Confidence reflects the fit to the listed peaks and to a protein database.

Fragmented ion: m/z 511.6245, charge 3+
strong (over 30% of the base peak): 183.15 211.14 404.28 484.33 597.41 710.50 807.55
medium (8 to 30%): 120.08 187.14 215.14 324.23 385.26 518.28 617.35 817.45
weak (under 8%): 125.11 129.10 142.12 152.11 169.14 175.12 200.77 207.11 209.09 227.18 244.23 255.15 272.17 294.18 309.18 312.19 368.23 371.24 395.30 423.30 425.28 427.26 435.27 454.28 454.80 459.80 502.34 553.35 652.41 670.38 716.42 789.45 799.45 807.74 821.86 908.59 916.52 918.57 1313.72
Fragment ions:
518.28: y4
617.35: y5
120.08: F immonium
817.45: b7
175.12: y1
553.35: y5-CH4SO
454.28: y4-CH4SO
670.38: b6
916.52: b8
371.24: y3
272.17: y2
716.42: y6
309.18: y5²⁺
789.45: a7
255.15: y2-NH3
What it could be: {"KLELEGFVVM[+15.9949]VPR": "probable, 90%"}
Chemical formula: C70H117N17O19S | Calculated mass: 1531.8432 Da | Precursor error: +5.5 ppm | Intensity explained: 13% | Backbone bonds with an ion: 7 of 12 | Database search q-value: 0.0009 | Precursor neutral mass: 1531.852 Da

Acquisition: This one is from Desulfofundulus sp. TPOSR. Recorded for this sample: strain: TPOSR (DSM 110707); genome: GCF_011393055.1; material: cells; treatment: lactate (20 mM) as electron donor; time: mid-exponential phase. The sample was digested using trypsin. Mass spectrometer Orbitrap Exploris 480, fragmentation HCD.